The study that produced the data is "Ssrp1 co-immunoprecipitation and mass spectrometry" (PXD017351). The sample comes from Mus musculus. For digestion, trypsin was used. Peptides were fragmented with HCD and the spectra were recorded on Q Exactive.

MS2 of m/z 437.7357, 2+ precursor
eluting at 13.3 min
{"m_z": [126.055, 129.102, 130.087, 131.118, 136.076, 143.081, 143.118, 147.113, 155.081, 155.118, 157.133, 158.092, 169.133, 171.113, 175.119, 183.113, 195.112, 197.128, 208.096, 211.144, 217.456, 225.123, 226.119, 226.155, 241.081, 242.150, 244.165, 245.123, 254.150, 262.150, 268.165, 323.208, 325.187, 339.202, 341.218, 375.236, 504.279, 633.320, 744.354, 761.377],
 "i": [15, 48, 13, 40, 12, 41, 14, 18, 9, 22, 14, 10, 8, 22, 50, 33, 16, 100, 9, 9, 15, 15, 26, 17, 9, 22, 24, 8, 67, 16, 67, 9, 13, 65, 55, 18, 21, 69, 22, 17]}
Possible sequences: {"LQEELSR": "confident, 99%"}
Modifications: none
Molecular formula: C36H63N11O14
Calculated mass: 873.4556 Da
Precursor mass error: +1.4 ppm
Intensity explained: 25%
Bonds covered: 6 of 6
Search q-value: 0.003
Order not fixed by the main ion series: none
Annotation: y5 at 633.320; y1 at 175.119; b2 at 242.150; y6-NH3 at 744.354; y4 at 504.279; y3 at 375.236; y6 at 761.377; y2 at 262.150; b2-NH3 at 225.123; y1-NH3 at 158.092; y2-NH3 at 245.123